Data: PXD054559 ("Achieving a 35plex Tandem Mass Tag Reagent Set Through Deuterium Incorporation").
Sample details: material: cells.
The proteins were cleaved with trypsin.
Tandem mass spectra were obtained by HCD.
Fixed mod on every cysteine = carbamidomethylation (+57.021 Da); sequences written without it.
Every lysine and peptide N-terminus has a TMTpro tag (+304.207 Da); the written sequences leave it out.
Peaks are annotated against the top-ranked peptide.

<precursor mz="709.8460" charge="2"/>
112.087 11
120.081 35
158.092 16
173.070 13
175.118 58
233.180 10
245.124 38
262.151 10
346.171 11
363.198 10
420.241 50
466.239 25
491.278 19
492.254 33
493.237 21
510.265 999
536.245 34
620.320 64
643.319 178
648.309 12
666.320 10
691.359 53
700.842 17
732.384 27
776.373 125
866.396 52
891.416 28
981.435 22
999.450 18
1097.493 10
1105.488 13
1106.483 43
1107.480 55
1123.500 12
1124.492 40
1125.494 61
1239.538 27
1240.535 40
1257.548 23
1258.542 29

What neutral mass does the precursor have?
1417.677 Da [(m/z − 1.00728) × 2].

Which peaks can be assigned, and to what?
y1 +R at 175.118, y2 +S at 262.151, y3 +T at 363.198, y4 +F at 510.265, y8 at 999.450, b1 +D at 420.241, b2 +A at 491.278, b3 +E at 620.320, b4 +A at 691.359, y1-NH3 at 158.092, y2-NH3 at 245.124, y3-NH3 at 346.171, y4-H2O at 492.254, y4-NH3 at 493.237, y8-H2O at 981.435, b5-H2O at 891.416, precursor-H2O^2 at 700.842, imm(R-NH3) at 112.087, imm(F) at 120.081

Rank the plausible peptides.
DAEAW[Dioxidation]FTSR
Probability: 0.90

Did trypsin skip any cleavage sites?
No.